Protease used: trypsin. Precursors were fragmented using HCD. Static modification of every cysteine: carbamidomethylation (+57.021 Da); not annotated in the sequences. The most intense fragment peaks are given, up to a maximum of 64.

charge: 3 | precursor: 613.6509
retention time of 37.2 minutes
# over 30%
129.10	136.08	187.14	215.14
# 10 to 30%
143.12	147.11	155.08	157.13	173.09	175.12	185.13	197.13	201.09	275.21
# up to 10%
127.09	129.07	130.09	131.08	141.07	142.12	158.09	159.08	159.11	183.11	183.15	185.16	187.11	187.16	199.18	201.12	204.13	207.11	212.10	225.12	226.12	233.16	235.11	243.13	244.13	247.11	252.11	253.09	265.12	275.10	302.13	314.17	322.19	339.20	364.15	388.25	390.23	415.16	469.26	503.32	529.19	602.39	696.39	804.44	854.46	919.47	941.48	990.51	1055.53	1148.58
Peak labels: {"y1-18": 129.10, "y1-17": 130.09, "int GT-28": 131.08, "immonium Y": 136.08, "int GT-18": 141.07, "y1": 147.11, "int TA-18": 155.08, "int IA-28": 157.13, "int GT": 159.08, "int TA": 173.09, "int IA": 185.13, "y3-17^2": 187.11, "a2": 187.14, "b2-18": 197.13, "int AE": 201.09, "b2": 215.14, "int DK": 244.13, "y2": 275.21, "int SDV": 302.13, "int IAE": 314.17, "int AEY": 364.15, "y3": 390.23, "y4": 503.32, "y5": 602.39, "y7": 804.44, "y8": 919.47, "y9": 990.51, "y11": 1148.58}
What it could be:
1. TIIAEYGTADSDVLDKK: confident, 99%
Mods: none
Formula: C80H131N19O30
Precursor mass error: -0.0 ppm
Share of listed intensity explained: 70%
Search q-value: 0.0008